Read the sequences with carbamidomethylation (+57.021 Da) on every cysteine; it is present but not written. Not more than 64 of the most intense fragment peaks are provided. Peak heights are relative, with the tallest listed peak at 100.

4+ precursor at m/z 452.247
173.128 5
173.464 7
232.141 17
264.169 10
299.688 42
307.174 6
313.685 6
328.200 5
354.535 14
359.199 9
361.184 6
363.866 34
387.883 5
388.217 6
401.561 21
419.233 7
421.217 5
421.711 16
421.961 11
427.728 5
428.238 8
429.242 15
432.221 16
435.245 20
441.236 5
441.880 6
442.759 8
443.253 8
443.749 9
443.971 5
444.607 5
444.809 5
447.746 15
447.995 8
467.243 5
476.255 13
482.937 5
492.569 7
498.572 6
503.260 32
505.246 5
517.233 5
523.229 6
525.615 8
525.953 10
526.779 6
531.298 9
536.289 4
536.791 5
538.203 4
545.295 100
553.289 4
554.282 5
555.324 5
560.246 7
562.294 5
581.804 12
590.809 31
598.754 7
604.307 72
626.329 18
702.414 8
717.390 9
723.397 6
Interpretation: (+27.99)-KREIAGATPHITAAEGR, probability 30% or another sequence or form, probability 70%
Measured neutral mass: 1804.959 Da
Peak identities:
* 232.14 = y2 +GR
* 361.18 = y3 +E
* 432.22 = y4 +A
* 503.26 = y5 +A
* 604.31 = y6 +T
* 717.39 = y7 +I
* 359.20 = y7^2+
* 427.73 = y8^2+ +H
* 476.26 = y9^2+ +P
* 526.78 = y10^2+ +T
* 562.29 = y11^2+ +A
* 590.81 = y12^2+ +G
* 626.33 = y13^2+ +A
* 555.32 = b4
* 313.69 = b5^2+ +A
* 428.24 = b8^2+ +GAT
* 545.30 = b10^2+ +PH
* 363.87 = b10^3+
* 401.56 = b11^3+ +I
* 435.25 = b12^3+ +T
* 723.40 = b14^2+ +AA
* 525.62 = b15^3+ +E
* 553.29 = y11-H2O^2+
* 581.80 = y12-H2O^2+
* 419.23 = b8-H2O^2+
* 536.29 = b10-H2O^2+
* 447.75 = precursor-H2O^4+
* 448.00 = precursor-NH3^4+
* 525.95 = b15^3+ M+1
* 536.79 = b10-H2O^2+ M+1

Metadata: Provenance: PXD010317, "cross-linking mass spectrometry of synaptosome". Taxon: Mus musculus. Cross-linking mass spectrometry with the MS-cleavable cross-linker DSSO was used to map protein-protein interactions and complex architecture in synaptosome and microsome fractions from mouse hippocampus and cerebellum. Each preparation was fractionated by strong cation exchange and the later, higher-charged fractions were analysed by LC-MS. Conditions of this sample: run type: fraction series; strain: C57BL/6; material: cerebellum; extract: synaptosome fraction; treatment: DSSO cross-linking; fraction: SCX fraction 19. Digested with trypsin. Instrument: LTQ Orbitrap Elite, CID.